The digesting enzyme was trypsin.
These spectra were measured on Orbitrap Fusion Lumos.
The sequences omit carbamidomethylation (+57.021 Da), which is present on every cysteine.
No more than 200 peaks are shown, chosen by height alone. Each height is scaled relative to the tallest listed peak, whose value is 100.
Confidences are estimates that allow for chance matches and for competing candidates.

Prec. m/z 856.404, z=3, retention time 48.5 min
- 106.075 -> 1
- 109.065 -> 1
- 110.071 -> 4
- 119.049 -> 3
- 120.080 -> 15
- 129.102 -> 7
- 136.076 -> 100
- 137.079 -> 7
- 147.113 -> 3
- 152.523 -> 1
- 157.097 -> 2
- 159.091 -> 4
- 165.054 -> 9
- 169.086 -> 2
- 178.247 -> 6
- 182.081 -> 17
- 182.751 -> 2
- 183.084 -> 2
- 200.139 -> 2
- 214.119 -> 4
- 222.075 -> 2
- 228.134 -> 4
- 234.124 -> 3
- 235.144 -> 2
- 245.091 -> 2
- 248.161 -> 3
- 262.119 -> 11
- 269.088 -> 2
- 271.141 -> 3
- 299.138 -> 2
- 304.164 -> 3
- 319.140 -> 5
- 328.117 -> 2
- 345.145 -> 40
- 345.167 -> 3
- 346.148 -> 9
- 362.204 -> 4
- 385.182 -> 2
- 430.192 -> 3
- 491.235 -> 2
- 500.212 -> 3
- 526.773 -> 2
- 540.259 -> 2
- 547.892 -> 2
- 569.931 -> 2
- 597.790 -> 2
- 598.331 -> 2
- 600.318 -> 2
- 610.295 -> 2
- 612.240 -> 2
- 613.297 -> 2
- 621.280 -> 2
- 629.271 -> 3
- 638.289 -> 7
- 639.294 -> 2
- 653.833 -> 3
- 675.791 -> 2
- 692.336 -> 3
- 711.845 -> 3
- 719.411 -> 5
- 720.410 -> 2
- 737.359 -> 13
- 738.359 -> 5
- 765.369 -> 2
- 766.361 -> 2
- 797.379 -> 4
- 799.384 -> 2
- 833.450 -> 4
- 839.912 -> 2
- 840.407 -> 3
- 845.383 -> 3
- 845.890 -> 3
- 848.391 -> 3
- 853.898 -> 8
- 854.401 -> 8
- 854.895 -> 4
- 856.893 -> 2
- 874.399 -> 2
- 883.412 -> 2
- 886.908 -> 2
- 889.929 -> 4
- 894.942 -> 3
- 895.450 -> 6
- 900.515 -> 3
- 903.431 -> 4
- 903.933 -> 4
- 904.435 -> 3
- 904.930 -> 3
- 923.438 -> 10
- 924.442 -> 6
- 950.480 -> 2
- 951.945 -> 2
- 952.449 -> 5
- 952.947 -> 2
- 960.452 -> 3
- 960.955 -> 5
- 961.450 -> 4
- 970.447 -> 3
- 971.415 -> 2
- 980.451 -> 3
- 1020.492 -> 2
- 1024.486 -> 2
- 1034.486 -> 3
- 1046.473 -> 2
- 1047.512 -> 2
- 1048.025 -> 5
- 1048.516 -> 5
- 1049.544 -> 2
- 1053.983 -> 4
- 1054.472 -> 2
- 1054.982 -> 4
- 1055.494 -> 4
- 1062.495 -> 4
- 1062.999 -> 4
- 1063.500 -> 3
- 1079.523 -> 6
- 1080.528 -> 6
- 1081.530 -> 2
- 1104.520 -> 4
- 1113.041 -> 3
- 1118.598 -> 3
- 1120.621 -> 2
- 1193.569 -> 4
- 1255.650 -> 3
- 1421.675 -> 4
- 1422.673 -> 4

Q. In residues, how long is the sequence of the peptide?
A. It has 23 residues.

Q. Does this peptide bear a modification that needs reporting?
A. None to report.

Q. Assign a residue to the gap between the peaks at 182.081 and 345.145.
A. The spacing of 163.064 matches tyrosine (Y), whose residue mass is 163.063.

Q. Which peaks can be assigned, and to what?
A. 182.08 is y1, 345.15 is y2, 430.19 is b4, 638.29 is b6, 737.36 is b7, 923.44 is b8, 980.45 is b9, 1079.52 is b10, 1193.57 is b11, 653.83 is b12 2+, 1421.68 is b13, 853.90 is b16 2+, 903.43 is b17 2+, 960.45 is b18 2+, 1062.50 is b20 2+, 845.38 is b16-NH3 2+, 951.95 is b18-NH3 2+, 1053.98 is b20-NH3 2+, 610.30 is a6, 129.10 is int. GV-CO, 157.10 is int. GV, 200.14 is int. NL-CO, 214.12 is int. VN, 228.13 is int. NL, 234.12 is int. NF-CO, 262.12 is int. NF, 271.14 is int. GVN, 304.16 is int. FGV, 319.14 is int. NFG, 385.18 is int. GNNV, 110.07 is immonium H, 120.08 is immonium F, 136.08 is immonium Y, 159.09 is immonium W, 137.08 is immonium Y M+1, 183.08 is y1 M+1, 346.15 is y2 M+1, 639.29 is b6 M+1, 738.36 is b7 M+1, 845.89 is b16-NH3 2+ M+1, 854.40 is b16 2+ M+1, 903.93 is b17 2+ M+1, 904.44 is b17 2+ M+2, 904.93 is b17 2+ M+3, 924.44 is b8 M+1, 952.45 is b18-NH3 2+ M+1, 952.95 is b18-NH3 2+ M+2, 960.96 is b18 2+ M+1, 961.45 is b18 2+ M+2, 1063.00 is b20 2+ M+1, 1063.50 is b20 2+ M+2, 1080.53 is b10 M+1, 1081.53 is b10 M+2, 1422.67 is b13 M+1

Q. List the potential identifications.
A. ADKDAHVWGVNLDGNNVNFGVYY, 99%

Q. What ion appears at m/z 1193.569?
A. mz=1193.569; ion=b11; description=the first 11 residues (ADKDAHVWGVN), charge 1+

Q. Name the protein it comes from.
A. Outer membrane protein beta-barrel domain-containing protein (PIOMA14_I_1062, A0A0S3UJ82), residues 160 to 182; it is shared, with other genes numbering 1.

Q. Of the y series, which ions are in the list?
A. y1 and y2.